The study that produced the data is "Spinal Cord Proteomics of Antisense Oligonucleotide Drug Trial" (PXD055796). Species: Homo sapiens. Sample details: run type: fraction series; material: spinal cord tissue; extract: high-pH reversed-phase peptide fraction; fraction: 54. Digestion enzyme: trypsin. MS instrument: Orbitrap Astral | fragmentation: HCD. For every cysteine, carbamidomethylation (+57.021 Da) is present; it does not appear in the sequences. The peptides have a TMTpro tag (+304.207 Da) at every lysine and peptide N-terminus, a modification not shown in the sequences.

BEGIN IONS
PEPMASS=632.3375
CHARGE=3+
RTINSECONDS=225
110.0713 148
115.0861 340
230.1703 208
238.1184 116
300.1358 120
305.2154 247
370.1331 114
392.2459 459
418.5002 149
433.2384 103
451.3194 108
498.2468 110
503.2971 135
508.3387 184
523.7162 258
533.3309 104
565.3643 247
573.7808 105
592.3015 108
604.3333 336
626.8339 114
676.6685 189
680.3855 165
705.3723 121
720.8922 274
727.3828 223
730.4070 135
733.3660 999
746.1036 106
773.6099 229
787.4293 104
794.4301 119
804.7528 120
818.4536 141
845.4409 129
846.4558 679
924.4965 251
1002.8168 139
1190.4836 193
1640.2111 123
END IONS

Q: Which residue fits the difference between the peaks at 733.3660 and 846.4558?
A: The residue matching the gap of 113.0898 is leucine or isoleucine (L/I), residue mass 113.0841.

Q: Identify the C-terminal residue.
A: Lysine, K.

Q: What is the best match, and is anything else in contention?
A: SPDELPSAGGDGGK (confidence 99%)

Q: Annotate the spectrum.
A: 305.2154 [tag ion]; 392.2459 [b1]; 433.2384 [y7^2+]; 451.3194 [y1]; 508.3387 [y2]; 565.3643 [y3]; 604.3333 [b3]; 680.3855 [y4]; 705.3723 [a4]; 733.3660 [b4]; 794.4301 [y6]; 818.4536 [a5]; 846.4558 [b5]

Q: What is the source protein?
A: Protein diaphanous homolog 1 (DIAPH1, O60610), residues 22 to 35.